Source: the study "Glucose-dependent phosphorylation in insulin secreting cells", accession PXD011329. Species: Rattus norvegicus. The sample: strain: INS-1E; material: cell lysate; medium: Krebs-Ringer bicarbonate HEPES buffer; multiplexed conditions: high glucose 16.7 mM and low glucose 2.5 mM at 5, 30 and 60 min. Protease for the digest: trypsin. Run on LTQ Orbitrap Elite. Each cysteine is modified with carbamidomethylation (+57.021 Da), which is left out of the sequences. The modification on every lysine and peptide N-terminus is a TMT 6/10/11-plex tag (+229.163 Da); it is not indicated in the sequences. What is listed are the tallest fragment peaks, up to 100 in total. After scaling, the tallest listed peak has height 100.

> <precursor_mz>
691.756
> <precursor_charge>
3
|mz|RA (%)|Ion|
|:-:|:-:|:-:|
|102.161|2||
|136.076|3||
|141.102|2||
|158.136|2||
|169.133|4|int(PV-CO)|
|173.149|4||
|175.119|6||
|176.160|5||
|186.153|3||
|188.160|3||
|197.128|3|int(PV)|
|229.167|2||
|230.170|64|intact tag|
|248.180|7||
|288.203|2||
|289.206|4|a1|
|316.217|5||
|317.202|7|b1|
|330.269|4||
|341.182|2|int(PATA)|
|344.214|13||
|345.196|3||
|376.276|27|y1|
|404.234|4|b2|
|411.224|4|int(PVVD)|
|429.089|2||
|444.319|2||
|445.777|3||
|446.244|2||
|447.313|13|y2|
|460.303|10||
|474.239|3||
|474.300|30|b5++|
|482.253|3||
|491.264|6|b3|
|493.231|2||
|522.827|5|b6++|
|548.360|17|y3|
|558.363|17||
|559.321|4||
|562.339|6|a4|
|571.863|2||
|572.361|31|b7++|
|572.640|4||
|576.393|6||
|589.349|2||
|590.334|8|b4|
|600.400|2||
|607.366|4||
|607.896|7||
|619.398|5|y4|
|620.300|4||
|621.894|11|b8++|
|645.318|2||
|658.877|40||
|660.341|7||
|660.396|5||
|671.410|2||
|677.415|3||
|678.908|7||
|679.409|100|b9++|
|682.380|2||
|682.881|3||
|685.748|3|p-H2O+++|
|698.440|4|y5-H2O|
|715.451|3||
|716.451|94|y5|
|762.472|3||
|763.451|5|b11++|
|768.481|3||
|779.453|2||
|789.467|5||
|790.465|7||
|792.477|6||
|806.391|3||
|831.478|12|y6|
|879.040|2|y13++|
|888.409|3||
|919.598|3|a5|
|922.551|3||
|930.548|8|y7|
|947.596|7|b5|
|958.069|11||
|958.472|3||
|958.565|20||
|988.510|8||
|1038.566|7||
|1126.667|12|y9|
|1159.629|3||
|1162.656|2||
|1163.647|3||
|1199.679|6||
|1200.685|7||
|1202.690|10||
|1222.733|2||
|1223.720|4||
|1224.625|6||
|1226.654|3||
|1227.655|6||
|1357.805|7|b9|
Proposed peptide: SSSVKPVVDPATAK (secure)
Modifications: only the fixed ones
Molecular formula: C84[13C]12H164N19[15N]3O27
Monoisotopic mass: 2072.2450 Da
Cleavages seen: 13 of 13
From protein: Anamorsin (Ciapin1, Q5XID1)
Residues whose order the peaks leave open: none